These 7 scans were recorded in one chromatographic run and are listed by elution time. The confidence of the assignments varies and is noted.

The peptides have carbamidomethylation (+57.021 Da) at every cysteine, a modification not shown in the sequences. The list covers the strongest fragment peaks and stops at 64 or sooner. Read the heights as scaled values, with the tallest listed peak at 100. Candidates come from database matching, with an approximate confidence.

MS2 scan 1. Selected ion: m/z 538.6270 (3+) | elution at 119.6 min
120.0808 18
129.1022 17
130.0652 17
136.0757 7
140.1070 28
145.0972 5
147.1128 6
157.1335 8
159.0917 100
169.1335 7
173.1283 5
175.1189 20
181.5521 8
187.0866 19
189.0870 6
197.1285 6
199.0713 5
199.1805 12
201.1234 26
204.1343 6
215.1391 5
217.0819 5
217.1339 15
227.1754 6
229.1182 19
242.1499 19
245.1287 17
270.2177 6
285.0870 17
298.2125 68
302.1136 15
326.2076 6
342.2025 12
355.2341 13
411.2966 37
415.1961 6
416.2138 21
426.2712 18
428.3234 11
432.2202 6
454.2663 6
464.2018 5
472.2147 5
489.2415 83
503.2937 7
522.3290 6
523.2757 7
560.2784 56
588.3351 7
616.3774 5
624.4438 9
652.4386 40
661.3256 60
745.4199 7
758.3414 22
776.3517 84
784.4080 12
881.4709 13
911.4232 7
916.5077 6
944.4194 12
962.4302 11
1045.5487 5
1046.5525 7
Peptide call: IK[+56.0262]LQIWDTAGQER (prob. 90%)
Observed mass: 1612.859 Da
Explained peaks:
120.0808 18 unassigned
129.1022 17 unassigned
130.0652 17 unassigned
136.0757 7 unassigned
140.1070 28 unassigned
145.0972 5 unassigned
147.1128 6 unassigned
157.1335 8 unassigned
159.0917 100 W immonium
169.1335 7 unassigned
173.1283 5 unassigned
175.1189 20 y1+
181.5521 8 unassigned
187.0866 19 unassigned
189.0870 6 internal DT-CO
197.1285 6 unassigned
199.0713 5 internal DT-H2O
199.1805 12 unassigned
201.1234 26 unassigned
204.1343 6 unassigned
215.1391 5 unassigned
217.0819 5 internal DT
217.1339 15 unassigned
227.1754 6 unassigned
229.1182 19 unassigned
242.1499 19 internal LQ
245.1287 17 unassigned
270.2177 6 a2+
285.0870 17 unassigned
298.2125 68 b2+
302.1136 15 internal WD
326.2076 6 unassigned
342.2025 12 unassigned
355.2341 13 internal LQI
411.2966 37 b3+
415.1961 6 y3-NH3+
416.2138 21 unassigned
426.2712 18 internal K[+56.0262]LQ
428.3234 11 unassigned
432.2202 6 y3+
454.2663 6 unassigned
464.2018 5 unassigned
472.2147 5 y4-NH3+
489.2415 83 y4+
503.2937 7 unassigned
522.3290 6 b4-NH3+
523.2757 7 unassigned
560.2784 56 y5+
588.3351 7 unassigned
616.3774 5 unassigned
624.4438 9 a5+
652.4386 40 b5+
661.3256 60 y6+
745.4199 7 unassigned
758.3414 22 y7-H2O+
776.3517 84 y7+
784.4080 12 unassigned
881.4709 13 unassigned
911.4232 7 unassigned
916.5077 6 unassigned
944.4194 12 y8-H2O+
962.4302 11 y8+
1045.5487 5 unassigned
1046.5525 7 unassigned

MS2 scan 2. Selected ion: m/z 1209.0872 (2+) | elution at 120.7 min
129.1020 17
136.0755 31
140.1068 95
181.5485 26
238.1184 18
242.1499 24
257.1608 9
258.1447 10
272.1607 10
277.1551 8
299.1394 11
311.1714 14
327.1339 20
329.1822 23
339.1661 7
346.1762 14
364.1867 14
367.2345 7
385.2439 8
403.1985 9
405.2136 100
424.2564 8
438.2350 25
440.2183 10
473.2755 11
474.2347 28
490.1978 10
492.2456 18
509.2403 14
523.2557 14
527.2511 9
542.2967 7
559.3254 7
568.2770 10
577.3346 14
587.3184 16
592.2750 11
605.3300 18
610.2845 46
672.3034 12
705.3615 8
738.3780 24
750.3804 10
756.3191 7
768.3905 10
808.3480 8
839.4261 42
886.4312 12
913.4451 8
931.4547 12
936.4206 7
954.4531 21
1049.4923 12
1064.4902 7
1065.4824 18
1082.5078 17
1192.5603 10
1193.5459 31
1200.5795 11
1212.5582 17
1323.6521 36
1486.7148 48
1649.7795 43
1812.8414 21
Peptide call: YGK[+56.0262]SLYYYIQQDTKGDYQK (prob. 90%)
Observed mass: 2416.160 Da
Explained peaks:
129.1020 17 y1-H2O+
136.0755 31 Y immonium
140.1068 95 unassigned
181.5485 26 unassigned
238.1184 18 unassigned
242.1499 24 internal GK[+56.0262]
257.1608 9 y2-H2O+
258.1447 10 y2-NH3+
272.1607 10 internal K[+56.0262]S
277.1551 8 internal LY
299.1394 11 internal YY-CO
311.1714 14 internal GK[+56.0262]S-H2O
327.1339 20 internal YY
329.1822 23 internal GK[+56.0262]S
339.1661 7 unassigned
346.1762 14 internal SLY-H2O
364.1867 14 internal SLY
367.2345 7 internal K[+56.0262]SL-H2O
385.2439 8 internal K[+56.0262]SL
403.1985 9 unassigned
405.2136 100 b3+
424.2564 8 unassigned
438.2350 25 y3+
440.2183 10 internal LYY
473.2755 11 unassigned
474.2347 28 b4-H2O+
490.1978 10 internal YYY
492.2456 18 b4+
509.2403 14 unassigned
523.2557 14 unassigned
527.2511 9 internal SLYY
542.2967 7 unassigned
559.3254 7 unassigned
568.2770 10 internal YYIQ
577.3346 14 a5+
587.3184 16 b5-H2O+
592.2750 11 y5-H2O+
605.3300 18 b5+
610.2845 46 y5+
672.3034 12 unassigned
705.3615 8 unassigned
738.3780 24 y6+
750.3804 10 b6-H2O+
756.3191 7 unassigned
768.3905 10 b6+
808.3480 8 unassigned
839.4261 42 y7+
886.4312 12 unassigned
913.4451 8 b7-H2O+
931.4547 12 b7+
936.4206 7 unassigned
954.4531 21 y8+
1049.4923 12 unassigned
1064.4902 7 unassigned
1065.4824 18 y9-NH3+
1082.5078 17 y9+
1192.5603 10 y10-H2O+
1193.5459 31 y10-NH3+
1200.5795 11 precursor-NH3++
1212.5582 17 unassigned
1323.6521 36 y11+
1486.7148 48 y12+
1649.7795 43 y13+
1812.8414 21 y14+

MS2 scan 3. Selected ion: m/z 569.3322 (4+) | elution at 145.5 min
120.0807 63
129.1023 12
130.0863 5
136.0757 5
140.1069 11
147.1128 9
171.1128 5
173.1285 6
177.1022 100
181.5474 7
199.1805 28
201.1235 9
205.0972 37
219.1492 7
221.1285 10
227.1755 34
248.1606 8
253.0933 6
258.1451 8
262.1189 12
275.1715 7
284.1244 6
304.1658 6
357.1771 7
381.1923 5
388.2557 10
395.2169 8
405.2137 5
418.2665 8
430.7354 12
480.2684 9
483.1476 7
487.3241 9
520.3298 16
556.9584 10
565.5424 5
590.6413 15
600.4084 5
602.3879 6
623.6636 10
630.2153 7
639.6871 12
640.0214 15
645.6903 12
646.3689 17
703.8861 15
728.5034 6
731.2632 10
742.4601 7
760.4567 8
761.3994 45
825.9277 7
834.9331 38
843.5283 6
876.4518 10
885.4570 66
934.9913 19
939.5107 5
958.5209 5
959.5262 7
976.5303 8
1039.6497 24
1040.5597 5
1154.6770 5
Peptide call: LLLPGELAK[+56.0262]HAVSEGTK[+56.0262]AVTK (prob. 35%)
Observed mass: 2273.300 Da
Explained peaks:
120.0807 63 unassigned
129.1023 12 y1-H2O+
130.0863 5 y1-NH3+
136.0757 5 unassigned
140.1069 11 unassigned
147.1128 9 y1+
171.1128 5 unassigned
173.1285 6 unassigned
177.1022 100 unassigned
181.5474 7 unassigned
199.1805 28 a2+
201.1235 9 y4-NH3++
205.0972 37 unassigned
219.1492 7 unassigned
221.1285 10 unassigned
227.1755 34 b2+
248.1606 8 y2+
253.0933 6 unassigned
258.1451 8 unassigned
262.1189 12 unassigned
275.1715 7 unassigned
284.1244 6 unassigned
304.1658 6 unassigned
357.1771 7 unassigned
381.1923 5 unassigned
388.2557 10 unassigned
395.2169 8 unassigned
405.2137 5 unassigned
418.2665 8 y4+
430.7354 12 unassigned
480.2684 9 unassigned
483.1476 7 unassigned
487.3241 9 unassigned
520.3298 16 unassigned
556.9584 10 unassigned
565.5424 5 unassigned
590.6413 15 unassigned
600.4084 5 unassigned
602.3879 6 y5+
623.6636 10 unassigned
630.2153 7 unassigned
639.6871 12 unassigned
640.0214 15 unassigned
645.6903 12 y18+++
646.3689 17 unassigned
703.8861 15 unassigned
728.5034 6 unassigned
731.2632 10 unassigned
742.4601 7 unassigned
760.4567 8 y7+
761.3994 45 unassigned
825.9277 7 unassigned
834.9331 38 unassigned
843.5283 6 unassigned
876.4518 10 unassigned
885.4570 66 unassigned
934.9913 19 unassigned
939.5107 5 unassigned
958.5209 5 y9-H2O+
959.5262 7 y18-NH3++
976.5303 8 y9+
1039.6497 24 unassigned
1040.5597 5 unassigned
1154.6770 5 unassigned

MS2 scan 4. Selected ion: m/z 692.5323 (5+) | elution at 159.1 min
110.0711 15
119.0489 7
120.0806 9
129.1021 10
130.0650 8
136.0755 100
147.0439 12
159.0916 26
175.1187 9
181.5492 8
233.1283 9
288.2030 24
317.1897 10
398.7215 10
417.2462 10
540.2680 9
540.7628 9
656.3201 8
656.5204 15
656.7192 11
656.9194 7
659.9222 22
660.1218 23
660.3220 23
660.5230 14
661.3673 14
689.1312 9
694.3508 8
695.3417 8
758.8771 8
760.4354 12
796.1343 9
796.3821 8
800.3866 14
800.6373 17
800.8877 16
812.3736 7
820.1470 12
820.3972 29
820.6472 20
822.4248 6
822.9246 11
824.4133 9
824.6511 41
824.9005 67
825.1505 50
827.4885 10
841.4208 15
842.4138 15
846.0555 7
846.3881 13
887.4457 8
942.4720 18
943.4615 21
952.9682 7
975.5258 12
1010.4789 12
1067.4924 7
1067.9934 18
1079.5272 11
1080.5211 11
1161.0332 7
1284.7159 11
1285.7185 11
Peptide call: YPIEHGIITNWDDMEKIWHHTFYN[+0.9840]ELR (prob. 95%)
Observed mass: 3457.625 Da
Explained peaks:
110.0711 15 H immonium
119.0489 7 unassigned
120.0806 9 F immonium
129.1021 10 unassigned
130.0650 8 unassigned
136.0755 100 Y immonium
147.0439 12 unassigned
159.0916 26 W immonium
175.1187 9 y1+
181.5492 8 unassigned
233.1283 9 a2+
288.2030 24 y2+
317.1897 10 unassigned
398.7215 10 unassigned
417.2462 10 y3+
540.2680 9 unassigned
540.7628 9 y8++
656.3201 8 unassigned
656.5204 15 unassigned
656.7192 11 unassigned
656.9194 7 unassigned
659.9222 22 y26^5
660.1218 23 y26^5 isotope
660.3220 23 y26^5 2nd isotope
660.5230 14 y26^5 3rd isotope
661.3673 14 unassigned
689.1312 9 precursor-NH3^5
694.3508 8 unassigned
695.3417 8 y5+
758.8771 8 y11++
760.4354 12 unassigned
796.1343 9 unassigned
796.3821 8 unassigned
800.3866 14 unassigned
800.6373 17 unassigned
800.8877 16 unassigned
812.3736 7 y18+++
820.1470 12 unassigned
820.3972 29 unassigned
820.6472 20 unassigned
822.4248 6 unassigned
822.9246 11 y12++
824.4133 9 unassigned
824.6511 41 unassigned
824.9005 67 unassigned
825.1505 50 unassigned
827.4885 10 unassigned
841.4208 15 unassigned
842.4138 15 y6+
846.0555 7 y19+++
846.3881 13 y19+++ isotope
887.4457 8 y13++
942.4720 18 unassigned
943.4615 21 y7+
952.9682 7 y14++
975.5258 12 unassigned
1010.4789 12 y15++
1067.4924 7 unassigned
1067.9934 18 y16++
1079.5272 11 unassigned
1080.5211 11 y8+
1161.0332 7 y17++
1284.7159 11 unassigned
1285.7185 11 unassigned

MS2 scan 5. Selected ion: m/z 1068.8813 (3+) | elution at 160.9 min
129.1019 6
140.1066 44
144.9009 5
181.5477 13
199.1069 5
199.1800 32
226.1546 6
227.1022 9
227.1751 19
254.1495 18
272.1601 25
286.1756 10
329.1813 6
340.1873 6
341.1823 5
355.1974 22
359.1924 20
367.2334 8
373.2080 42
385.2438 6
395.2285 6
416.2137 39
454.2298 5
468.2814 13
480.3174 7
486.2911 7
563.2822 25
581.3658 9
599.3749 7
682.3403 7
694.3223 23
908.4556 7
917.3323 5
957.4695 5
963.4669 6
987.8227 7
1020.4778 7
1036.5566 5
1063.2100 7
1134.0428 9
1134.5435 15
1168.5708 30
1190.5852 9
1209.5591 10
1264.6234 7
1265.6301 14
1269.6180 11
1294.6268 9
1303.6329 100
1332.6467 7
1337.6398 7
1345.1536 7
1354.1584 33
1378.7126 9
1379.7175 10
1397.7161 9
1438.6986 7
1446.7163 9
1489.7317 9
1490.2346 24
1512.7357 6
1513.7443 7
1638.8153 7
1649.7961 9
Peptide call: LLSK[+56.0262]TPELNLDQFHDKTPYTIMFGPDK (prob. 90%)
Protein's organism: Homo sapiens; Observed mass: 3203.622 Da
Explained peaks:
129.1019 6 y1-H2O+
140.1066 44 unassigned
144.9009 5 unassigned
181.5477 13 unassigned
199.1069 5 internal TP
199.1800 32 a2+
226.1546 6 unassigned
227.1022 9 internal PE
227.1751 19 b2+
254.1495 18 internal SK[+56.0262]-H2O
272.1601 25 internal SK[+56.0262]
286.1756 10 internal K[+56.0262]T
329.1813 6 unassigned
340.1873 6 internal PEL
341.1823 5 y3-H2O+
355.1974 22 internal SK[+56.0262]T-H2O
359.1924 20 y3+
367.2334 8 internal LSK[+56.0262]-H2O
373.2080 42 internal SK[+56.0262]T
385.2438 6 internal LSK[+56.0262]
395.2285 6 unassigned
416.2137 39 y4+
454.2298 5 internal PELN
468.2814 13 unassigned
480.3174 7 b4-H2O+
486.2911 7 internal LSK[+56.0262]T
563.2822 25 y5+
581.3658 9 b5-H2O+
599.3749 7 b5+
682.3403 7 internal PELNLD
694.3223 23 y6+
908.4556 7 y8+
917.3323 5 unassigned
957.4695 5 unassigned
963.4669 6 unassigned
987.8227 7 unassigned
1020.4778 7 y17++
1036.5566 5 unassigned
1063.2100 7 precursor-NH3+++
1134.0428 9 y19++
1134.5435 15 y19++ isotope
1168.5708 30 y10+
1190.5852 9 y20++
1209.5591 10 unassigned
1264.6234 7 unassigned
1265.6301 14 unassigned
1269.6180 11 y11+
1294.6268 9 y22-H2O++
1303.6329 100 y22++
1332.6467 7 unassigned
1337.6398 7 unassigned
1345.1536 7 y23-H2O++
1354.1584 33 y23++
1378.7126 9 unassigned
1379.7175 10 unassigned
1397.7161 9 y12+
1438.6986 7 unassigned
1446.7163 9 unassigned
1489.7317 9 y25++
1490.2346 24 y25++ isotope
1512.7357 6 y13+
1513.7443 7 y13+ isotope
1638.8153 7 unassigned
1649.7961 9 y14+

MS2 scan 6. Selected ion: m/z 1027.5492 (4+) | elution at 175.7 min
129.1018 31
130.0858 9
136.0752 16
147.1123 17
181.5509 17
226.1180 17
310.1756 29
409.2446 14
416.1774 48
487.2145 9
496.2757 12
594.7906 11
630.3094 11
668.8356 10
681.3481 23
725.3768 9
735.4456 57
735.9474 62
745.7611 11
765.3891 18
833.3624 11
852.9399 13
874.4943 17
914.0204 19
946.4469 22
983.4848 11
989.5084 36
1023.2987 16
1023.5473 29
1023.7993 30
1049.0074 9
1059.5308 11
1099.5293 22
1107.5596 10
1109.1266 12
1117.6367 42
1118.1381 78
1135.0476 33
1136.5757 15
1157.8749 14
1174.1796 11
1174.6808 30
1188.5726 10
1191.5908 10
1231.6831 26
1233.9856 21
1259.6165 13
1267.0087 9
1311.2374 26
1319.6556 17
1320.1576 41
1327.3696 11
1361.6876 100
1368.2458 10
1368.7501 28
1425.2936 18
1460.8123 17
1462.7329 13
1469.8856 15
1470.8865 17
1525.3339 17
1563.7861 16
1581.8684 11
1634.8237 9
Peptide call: KDGN[+0.9840]ASGTTLLEALDCILPPTRPTDKPLRLPLQDVYK (prob. 85%)
Observed mass: 4106.168 Da
Explained peaks:
129.1018 31 y1-H2O+
130.0858 9 y1-NH3+
136.0752 16 Y immonium
147.1123 17 y1+
181.5509 17 unassigned
226.1180 17 b2-H2O+
310.1756 29 y2+
409.2446 14 y3+
416.1774 48 b4+
487.2145 9 b5+
496.2757 12 unassigned
594.7906 11 b12++
630.3094 11 b13++
668.8356 10 unassigned
681.3481 23 unassigned
725.3768 9 unassigned
735.4456 57 y12++
735.9474 62 y12++ isotope
745.7611 11 unassigned
765.3891 18 unassigned
833.3624 11 b9+
852.9399 13 unassigned
874.4943 17 unassigned
914.0204 19 unassigned
946.4469 22 b10+
983.4848 11 unassigned
989.5084 36 unassigned
1023.2987 16 precursor-NH3++++
1023.5473 29 precursor-NH3++++ isotope
1023.7993 30 precursor-NH3++++ 2nd isotope
1049.0074 9 unassigned
1059.5308 11 b11+
1099.5293 22 unassigned
1107.5596 10 unassigned
1109.1266 12 y19-NH3++
1117.6367 42 y19++
1118.1381 78 y19++ isotope
1135.0476 33 unassigned
1136.5757 15 unassigned
1157.8749 14 unassigned
1174.1796 11 y20++
1174.6808 30 y20++ isotope
1188.5726 10 b12+
1191.5908 10 unassigned
1231.6831 26 unassigned
1233.9856 21 unassigned
1259.6165 13 b13+
1267.0087 9 unassigned
1311.2374 26 unassigned
1319.6556 17 b25++
1320.1576 41 b25++ isotope
1327.3696 11 unassigned
1361.6876 100 unassigned
1368.2458 10 y23++
1368.7501 28 y23++ isotope
1425.2936 18 unassigned
1460.8123 17 unassigned
1462.7329 13 unassigned
1469.8856 15 y12+
1470.8865 17 y12+ isotope
1525.3339 17 unassigned
1563.7861 16 unassigned
1581.8684 11 unassigned
1634.8237 9 unassigned

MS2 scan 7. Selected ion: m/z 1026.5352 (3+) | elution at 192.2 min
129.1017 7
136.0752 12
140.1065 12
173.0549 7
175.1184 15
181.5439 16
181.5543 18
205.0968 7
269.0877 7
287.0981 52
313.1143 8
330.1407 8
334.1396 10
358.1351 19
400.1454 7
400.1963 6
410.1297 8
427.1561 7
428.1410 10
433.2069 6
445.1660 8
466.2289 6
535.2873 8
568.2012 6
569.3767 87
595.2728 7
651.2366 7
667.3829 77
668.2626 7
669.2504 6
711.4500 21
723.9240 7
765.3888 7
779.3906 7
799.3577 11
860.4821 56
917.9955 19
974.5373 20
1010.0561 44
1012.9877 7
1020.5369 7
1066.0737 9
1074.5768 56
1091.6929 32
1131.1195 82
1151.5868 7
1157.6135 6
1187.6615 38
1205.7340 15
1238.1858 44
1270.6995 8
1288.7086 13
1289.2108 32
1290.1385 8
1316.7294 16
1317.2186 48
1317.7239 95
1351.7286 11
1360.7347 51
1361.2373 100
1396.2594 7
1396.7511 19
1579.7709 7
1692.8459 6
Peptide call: DGNASGTTLLEALDCILPPTRPTDK[+56.0262]PLR (prob. 85%)
Observed mass: 3076.584 Da
Explained peaks:
129.1017 7 unassigned
136.0752 12 unassigned
140.1065 12 unassigned
173.0549 7 b2+
175.1184 15 y1+
181.5439 16 unassigned
181.5543 18 unassigned
205.0968 7 unassigned
269.0877 7 b3-H2O+
287.0981 52 b3+
313.1143 8 unassigned
330.1407 8 a4+
334.1396 10 unassigned
358.1351 19 b4+
400.1454 7 unassigned
400.1963 6 unassigned
410.1297 8 unassigned
427.1561 7 b5-H2O+
428.1410 10 b5-NH3+
433.2069 6 unassigned
445.1660 8 b5+
466.2289 6 unassigned
535.2873 8 unassigned
568.2012 6 unassigned
569.3767 87 y4+
595.2728 7 unassigned
651.2366 7 unassigned
667.3829 77 y11++
668.2626 7 unassigned
669.2504 6 unassigned
711.4500 21 unassigned
723.9240 7 y12++
765.3888 7 unassigned
779.3906 7 unassigned
799.3577 11 b9-H2O+
860.4821 56 y14++
917.9955 19 y15++
974.5373 20 y16++
1010.0561 44 y17++
1012.9877 7 unassigned
1020.5369 7 precursor-H2O+++
1066.0737 9 y18-NH3++
1074.5768 56 y18++
1091.6929 32 unassigned
1131.1195 82 y19++
1151.5868 7 unassigned
1157.6135 6 unassigned
1187.6615 38 y20++
1205.7340 15 unassigned
1238.1858 44 y21++
1270.6995 8 unassigned
1288.7086 13 y22++
1289.2108 32 y22++ isotope
1290.1385 8 unassigned
1316.7294 16 y11-NH3+
1317.2186 48 y23++
1317.7239 95 y23++ isotope
1351.7286 11 y24-H2O++
1360.7347 51 y24++
1361.2373 100 y24++ isotope
1396.2594 7 y25++
1396.7511 19 y25++ isotope
1579.7709 7 unassigned
1692.8459 6 unassigned

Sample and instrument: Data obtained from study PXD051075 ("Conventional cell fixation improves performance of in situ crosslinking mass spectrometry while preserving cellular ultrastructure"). Species in the dataset: Escherichia coli and Homo sapiens. Conditions of this sample: strain: A549; material: cells; treatment: no fixation; dose: 1 mM labeling reagent; time: 30 min labeling; medium: Ham's F-12K with 10% FBS. The sample was digested using trypsin. The instrument in this experiment was Orbitrap Eclipse; ions were fragmented by HCD.